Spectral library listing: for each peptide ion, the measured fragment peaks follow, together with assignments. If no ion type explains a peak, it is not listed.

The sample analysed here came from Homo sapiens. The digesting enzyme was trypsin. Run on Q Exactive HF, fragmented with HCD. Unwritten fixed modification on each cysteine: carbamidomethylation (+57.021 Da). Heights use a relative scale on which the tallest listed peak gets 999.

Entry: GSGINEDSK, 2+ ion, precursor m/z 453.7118
> peak_mz: 102.055 | relInt: 163 | label: Imm-E
> peak_mz: 117.066 | relInt: 152 | label: a(2)
> peak_mz: 127.050 | relInt: 212 | label: b(2)-18
> peak_mz: 129.102 | relInt: 999 | label: y(1)-18
> peak_mz: 130.087 | relInt: 172 | label: y(1)-17
> peak_mz: 145.061 | relInt: 202 | label: b(2)
> peak_mz: 147.113 | relInt: 263 | label: y(1)
> peak_mz: 184.072 | relInt: 144 | label: b(3)-18
> peak_mz: 202.081 | relInt: 65 | label: b(3)
> peak_mz: 234.145 | relInt: 325 | label: y(2)
> peak_mz: 349.171 | relInt: 125 | label: y(3)
> peak_mz: 478.211 | relInt: 58 | label: y(4)
> peak_mz: 575.225 | relInt: 53 | label: y(5)-17
> peak_mz: 592.258 | relInt: 492 | label: y(5)
> peak_mz: 705.341 | relInt: 113 | label: y(6)
> peak_mz: 762.363 | relInt: 249 | label: y(7)
Match probability: 99%

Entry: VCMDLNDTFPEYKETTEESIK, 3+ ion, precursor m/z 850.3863
> peak_mz: 104.053 | relInt: 206 | label: Imm-M
> peak_mz: 120.081 | relInt: 309 | label: Imm-F
> peak_mz: 129.102 | relInt: 457 | label: y(1)-18
> peak_mz: 130.086 | relInt: 189 | label: y(1)-17
> peak_mz: 133.043 | relInt: 223 | label: Imm-C(cam)
> peak_mz: 136.076 | relInt: 466 | label: Imm-Y
> peak_mz: 147.113 | relInt: 412 | label: y(1)
> peak_mz: 232.112 | relInt: 302 | label: a(2)
> peak_mz: 260.106 | relInt: 999 | label: b(2)
> peak_mz: 347.229 | relInt: 163 | label: y(3)
> peak_mz: 407.105 | relInt: 304 | label: CMD internal
> peak_mz: 605.307 | relInt: 152 | label: y(5)
> peak_mz: 727.356 | relInt: 356 | label: y(12)^2
> peak_mz: 936.447 | relInt: 212 | label: y(8)
> peak_mz: 957.427 | relInt: 142 | label: y(16)-17^2
> peak_mz: 965.951 | relInt: 388 | label: y(16)^2
> peak_mz: 1022.485 | relInt: 244 | label: y(17)^2
> peak_mz: 1080.003 | relInt: 372 | label: y(18)^2
> peak_mz: 1080.504 | relInt: 591 | label: y(18)^2 isotope
> peak_mz: 1137.010 | relInt: 140 | label: y(19)-17^2
> peak_mz: 1145.529 | relInt: 855 | label: y(19)^2
> peak_mz: 1225.540 | relInt: 172 | label: y(20)^2
> peak_mz: 1227.601 | relInt: 134 | label: y(10)
> peak_mz: 1453.704 | relInt: 722 | label: y(12)
Match probability: 99%

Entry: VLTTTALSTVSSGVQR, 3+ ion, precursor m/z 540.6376
> peak_mz: 101.071 | relInt: 117 | label: Imm-Q
> peak_mz: 175.120 | relInt: 263 | label: y(1)
> peak_mz: 185.165 | relInt: 541 | label: a(2)
> peak_mz: 213.160 | relInt: 290 | label: b(2)
> peak_mz: 303.177 | relInt: 90 | label: y(2)
> peak_mz: 459.268 | relInt: 270 | label: y(4)
> peak_mz: 546.298 | relInt: 353 | label: y(5)
> peak_mz: 569.329 | relInt: 84 | label: b(6)-18
> peak_mz: 587.340 | relInt: 85 | label: b(6)
> peak_mz: 633.331 | relInt: 999 | label: y(6)
> peak_mz: 682.409 | relInt: 89 | label: b(7)-18
> peak_mz: 732.400 | relInt: 217 | label: y(7)
> peak_mz: 833.441 | relInt: 141 | label: y(8)
> peak_mz: 920.479 | relInt: 152 | label: y(9)
Match probability: 99%